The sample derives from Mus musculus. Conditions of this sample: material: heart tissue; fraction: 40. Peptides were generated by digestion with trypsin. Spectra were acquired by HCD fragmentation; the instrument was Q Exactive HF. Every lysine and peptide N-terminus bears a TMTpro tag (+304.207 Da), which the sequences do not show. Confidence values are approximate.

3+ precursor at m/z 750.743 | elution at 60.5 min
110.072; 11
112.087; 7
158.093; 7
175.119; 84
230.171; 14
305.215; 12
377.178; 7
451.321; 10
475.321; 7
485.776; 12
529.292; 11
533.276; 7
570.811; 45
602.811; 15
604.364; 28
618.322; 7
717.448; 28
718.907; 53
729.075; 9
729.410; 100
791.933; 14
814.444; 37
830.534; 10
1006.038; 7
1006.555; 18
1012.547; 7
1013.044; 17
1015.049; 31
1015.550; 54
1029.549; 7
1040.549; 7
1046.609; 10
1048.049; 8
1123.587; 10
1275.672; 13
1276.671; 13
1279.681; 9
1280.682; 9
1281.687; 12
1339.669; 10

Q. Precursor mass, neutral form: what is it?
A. That works out to 2249.207 Da: (m/z − 1.00728) × 3.

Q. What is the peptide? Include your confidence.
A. GLEILTDM[+15.9949]SRPVQLSDR
Assignment confidence: near certain

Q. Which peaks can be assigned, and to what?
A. imm. R-NH3 = 112.087; y1-NH3 = 158.093; y1 = 175.119; cleaved tag = 305.215; y3 = 377.178; b2 = 475.321; y8(2+) = 485.776; y9(2+) = 529.292; y10-CH4SO(2+) = 570.811; y10(2+) = 602.811; b3 = 604.364; y5 = 618.322; b4 = 717.448; parent-CH4SO(3+) = 729.410; y7 = 814.444; b5 = 830.534; b16-H2O(2+) = 1029.549; y9-NH3 = 1040.549; b7 = 1046.609; b9 = 1280.682; b9 M+1 = 1281.687

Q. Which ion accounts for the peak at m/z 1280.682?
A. m/z 1280.682 is assigned as b9, that is, the first 9 residues (GLEILTDMS), charge 1+.

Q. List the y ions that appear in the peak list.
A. y1, y3, y5, y7, y8, y9 and y10.

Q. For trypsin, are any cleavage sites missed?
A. No, none.